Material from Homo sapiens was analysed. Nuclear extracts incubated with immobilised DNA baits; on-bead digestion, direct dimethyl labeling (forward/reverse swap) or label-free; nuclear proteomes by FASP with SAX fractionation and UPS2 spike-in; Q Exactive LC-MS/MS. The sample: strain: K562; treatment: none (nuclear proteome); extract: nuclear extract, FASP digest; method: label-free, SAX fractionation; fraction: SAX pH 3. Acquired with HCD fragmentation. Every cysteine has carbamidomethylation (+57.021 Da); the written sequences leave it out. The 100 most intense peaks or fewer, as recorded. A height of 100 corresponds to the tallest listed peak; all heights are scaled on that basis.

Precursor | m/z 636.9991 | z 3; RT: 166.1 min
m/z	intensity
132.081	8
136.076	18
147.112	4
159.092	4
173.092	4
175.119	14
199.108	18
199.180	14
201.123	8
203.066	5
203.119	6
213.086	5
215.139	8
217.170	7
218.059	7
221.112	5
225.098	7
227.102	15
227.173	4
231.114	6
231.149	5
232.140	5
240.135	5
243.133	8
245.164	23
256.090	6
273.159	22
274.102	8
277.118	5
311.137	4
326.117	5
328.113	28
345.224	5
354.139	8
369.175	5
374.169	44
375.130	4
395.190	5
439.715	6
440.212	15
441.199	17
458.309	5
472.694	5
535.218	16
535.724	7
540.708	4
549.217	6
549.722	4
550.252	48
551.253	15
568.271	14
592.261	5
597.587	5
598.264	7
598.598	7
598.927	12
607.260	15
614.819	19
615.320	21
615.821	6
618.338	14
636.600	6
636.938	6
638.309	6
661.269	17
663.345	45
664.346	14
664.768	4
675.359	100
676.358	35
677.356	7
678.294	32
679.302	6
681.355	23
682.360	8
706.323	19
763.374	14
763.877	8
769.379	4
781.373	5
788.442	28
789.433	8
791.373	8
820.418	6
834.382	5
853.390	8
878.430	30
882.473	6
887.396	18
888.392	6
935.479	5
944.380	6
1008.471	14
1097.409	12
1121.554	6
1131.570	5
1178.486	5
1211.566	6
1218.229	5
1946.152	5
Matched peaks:
175.119  y(1) +R
232.140  y(2) +G
345.224  y(3) +I
458.309  y(4) +I
618.338  y(5) +C
675.359  y(6) +G
788.442  y(7) +I
614.819  y(11)^2+
225.098  b(2) +SH
354.139  b(3) +E
568.271  b(5) +LT
681.355  b(6) +I
1008.471  b(9) +PN(deam)D
1121.554  b(10) +L
663.345  b(6)-H2O
328.113  internal PN(deam)D
441.199  internal IPN(deam)D
615.320  y(11)^2+ M+1
615.821  y(11)^2+ M+2
664.346  b(6)-H2O M+1
676.358  y(6) M+1
677.356  y(6) M+2
682.360  b(6) M+1
Best candidate: SHELTIPN(deam)DLIGCIIGR (prob. 99%)
PTMs: deamidation on N8
Chemical formula: C82H137N23O27S
Explained intensity: 37%
Cleavages seen: 12 of 16
Protein match: Poly(rC)-binding protein 2 (PCBP2, Q15366)
Protein positions: 289-305
Taxon: Homo sapiens
Precursor neutral mass: 1907.975 Da